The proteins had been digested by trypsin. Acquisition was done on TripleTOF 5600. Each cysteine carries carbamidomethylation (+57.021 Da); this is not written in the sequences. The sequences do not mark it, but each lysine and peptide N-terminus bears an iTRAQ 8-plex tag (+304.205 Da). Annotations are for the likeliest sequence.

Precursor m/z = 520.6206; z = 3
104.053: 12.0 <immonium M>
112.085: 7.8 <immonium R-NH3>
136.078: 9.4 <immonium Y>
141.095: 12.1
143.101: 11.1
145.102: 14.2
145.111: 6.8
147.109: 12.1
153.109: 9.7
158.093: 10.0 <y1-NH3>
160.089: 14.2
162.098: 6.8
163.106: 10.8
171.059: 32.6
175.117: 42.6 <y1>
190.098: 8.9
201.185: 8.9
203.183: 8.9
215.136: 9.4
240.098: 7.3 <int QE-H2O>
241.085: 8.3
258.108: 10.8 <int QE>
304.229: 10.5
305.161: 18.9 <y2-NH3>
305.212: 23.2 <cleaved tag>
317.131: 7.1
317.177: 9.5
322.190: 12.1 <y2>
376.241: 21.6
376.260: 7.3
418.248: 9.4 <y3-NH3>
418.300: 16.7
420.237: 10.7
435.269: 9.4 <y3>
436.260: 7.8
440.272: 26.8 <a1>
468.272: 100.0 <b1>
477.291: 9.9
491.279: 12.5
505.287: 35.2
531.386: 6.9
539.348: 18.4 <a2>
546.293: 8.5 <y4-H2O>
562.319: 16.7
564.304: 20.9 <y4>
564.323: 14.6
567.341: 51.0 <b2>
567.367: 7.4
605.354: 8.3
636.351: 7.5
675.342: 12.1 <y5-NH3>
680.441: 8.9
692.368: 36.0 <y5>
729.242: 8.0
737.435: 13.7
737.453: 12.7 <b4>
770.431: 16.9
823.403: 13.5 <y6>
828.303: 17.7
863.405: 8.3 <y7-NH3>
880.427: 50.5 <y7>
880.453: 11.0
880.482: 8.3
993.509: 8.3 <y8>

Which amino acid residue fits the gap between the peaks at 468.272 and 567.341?
The peaks are 99.069 apart, matching valine (V) with residue mass 99.068.

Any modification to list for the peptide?
No modification to report.

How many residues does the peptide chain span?
10 amino acid residues.

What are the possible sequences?
YVLGMQELFR
Estimated probability: 0.99

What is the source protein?
THO complex subunit 3 (Thoc3, Q8VE80), residues 34 to 43.

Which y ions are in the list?
y1, y2, y3, y4, y5, y6, y7 and y8.

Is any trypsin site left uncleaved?
No site was missed.

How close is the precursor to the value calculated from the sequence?
Calculated m/z 520.6234 implies an error of -5.4 ppm.